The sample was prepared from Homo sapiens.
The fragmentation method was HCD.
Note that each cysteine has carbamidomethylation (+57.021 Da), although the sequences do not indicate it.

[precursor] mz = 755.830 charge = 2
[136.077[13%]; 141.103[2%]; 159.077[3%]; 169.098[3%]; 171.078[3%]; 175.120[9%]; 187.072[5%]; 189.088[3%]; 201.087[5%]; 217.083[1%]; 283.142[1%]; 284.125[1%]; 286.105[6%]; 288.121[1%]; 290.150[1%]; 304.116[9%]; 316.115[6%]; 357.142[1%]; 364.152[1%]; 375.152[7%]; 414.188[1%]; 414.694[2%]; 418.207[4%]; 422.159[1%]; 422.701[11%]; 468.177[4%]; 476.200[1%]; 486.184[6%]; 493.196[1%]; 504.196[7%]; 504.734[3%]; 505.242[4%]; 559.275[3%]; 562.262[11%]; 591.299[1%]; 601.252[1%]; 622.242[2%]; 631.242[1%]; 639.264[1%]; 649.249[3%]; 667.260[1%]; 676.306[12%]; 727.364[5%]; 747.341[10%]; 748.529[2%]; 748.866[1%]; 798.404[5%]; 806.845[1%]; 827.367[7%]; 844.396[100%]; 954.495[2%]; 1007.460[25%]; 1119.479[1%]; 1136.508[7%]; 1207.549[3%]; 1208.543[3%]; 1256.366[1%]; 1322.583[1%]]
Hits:
1. STDAEYPANGSGADR - 99%
Modifications: none
Molecular formula: C60H91N19O27
Theoretical neutral mass: 1509.6332 Da
Cleavages seen: 12 of 14
Protein match: Cytoplasmic protein NCK2 (NCK2, O43639)
Residues: 94-108
Residues the ladder does not order: S1-T2, G12-A13
Fragment ions:
[136.077[13%] [immonium Y]; 141.103[2%] [internal PA-CO]; 159.077[3%] [internal DA-CO]; 169.098[3%] [internal PA]; 171.078[3%] [b2-H2O+]; 175.120[9%] [y1+]; 187.072[5%] [internal DA]; 189.088[3%] [b2+]; 201.087[5%] [internal AE]; 217.083[1%] [internal TD]; 283.142[1%] [internal PAN]; 284.125[1%] [n/a]; 286.105[6%] [b3-H2O+]; 288.121[1%] [internal TDA]; 290.150[1%] [y2+]; 304.116[9%] [b3+]; 316.115[6%] [internal DAE]; 357.142[1%] [b4-H2O+]; 364.152[1%] [internal AEY]; 375.152[7%] [b4+]; 414.188[1%] [y9-NH3++]; 414.694[2%] [n/a]; 418.207[4%] [y4+]; 422.159[1%] [n/a]; 422.701[11%] [y9++]; 468.177[4%] [n/a]; 476.200[1%] [a5+]; 486.184[6%] [b5-H2O+]; 493.196[1%] [n/a]; 504.196[7%] [b5+]; 504.734[3%] [n/a]; 505.242[4%] [y5+]; 559.275[3%] [n/a]; 562.262[11%] [y6+]; 591.299[1%] [n/a]; 601.252[1%] [n/a]; 622.242[2%] [n/a]; 631.242[1%] [n/a]; 639.264[1%] [a6+]; 649.249[3%] [b6-H2O+]; 667.260[1%] [b6+]; 676.306[12%] [y7+]; 727.364[5%] [n/a]; 747.341[10%] [y8+]; 748.529[2%] [n/a]; 748.866[1%] [n/a]; 798.404[5%] [n/a]; 806.845[1%] [n/a]; 827.367[7%] [y9-NH3+]; 844.396[100%] [y9+]; 954.495[2%] [n/a]; 1007.460[25%] [y10+]; 1119.479[1%] [y11-NH3+]; 1136.508[7%] [y11+]; 1207.549[3%] [y12+]; 1208.543[3%] [y12+ 13C]; 1256.366[1%] [n/a]; 1322.583[1%] [n/a]]